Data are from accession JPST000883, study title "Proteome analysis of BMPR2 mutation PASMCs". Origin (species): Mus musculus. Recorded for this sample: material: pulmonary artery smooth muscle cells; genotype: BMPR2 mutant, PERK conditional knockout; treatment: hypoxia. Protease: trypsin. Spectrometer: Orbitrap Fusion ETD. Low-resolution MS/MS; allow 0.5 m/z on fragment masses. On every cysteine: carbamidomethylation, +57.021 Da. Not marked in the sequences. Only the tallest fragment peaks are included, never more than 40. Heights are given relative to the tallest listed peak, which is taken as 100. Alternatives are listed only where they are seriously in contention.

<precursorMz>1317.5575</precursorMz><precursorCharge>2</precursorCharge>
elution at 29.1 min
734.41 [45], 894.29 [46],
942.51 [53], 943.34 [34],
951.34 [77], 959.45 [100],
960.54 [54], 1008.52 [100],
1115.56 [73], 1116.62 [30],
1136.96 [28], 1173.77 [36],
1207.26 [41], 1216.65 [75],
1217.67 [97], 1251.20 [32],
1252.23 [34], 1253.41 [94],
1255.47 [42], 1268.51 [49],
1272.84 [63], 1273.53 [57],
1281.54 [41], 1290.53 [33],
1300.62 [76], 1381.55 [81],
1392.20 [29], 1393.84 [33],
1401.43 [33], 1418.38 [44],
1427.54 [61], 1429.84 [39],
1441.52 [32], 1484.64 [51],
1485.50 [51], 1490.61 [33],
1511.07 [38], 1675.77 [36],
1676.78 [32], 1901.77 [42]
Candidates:
- CEDVDDCKQGPNPCPQLCVNTK [0.90]
Matched intensity: 41%; Bonds covered: 9 of 21; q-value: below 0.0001; Precursor neutral mass: 2633.100 Da
What each peak is: 734.41 [y(6)], 894.29 [b(7)], 959.45 [y(8)], 960.54 [y(8) iso1], 1008.52 [y(17)^2], 1115.56 [y(19)^2], 1136.96 [b(19)^2], 1207.26 [b(10)], 1216.65 [y(10)], 1418.38 [b(12)], 1427.54 [y(12)], 1484.64 [y(13)], 1485.50 [y(13) iso1], 1675.77 [b(14)], 1676.78 [b(14) iso1]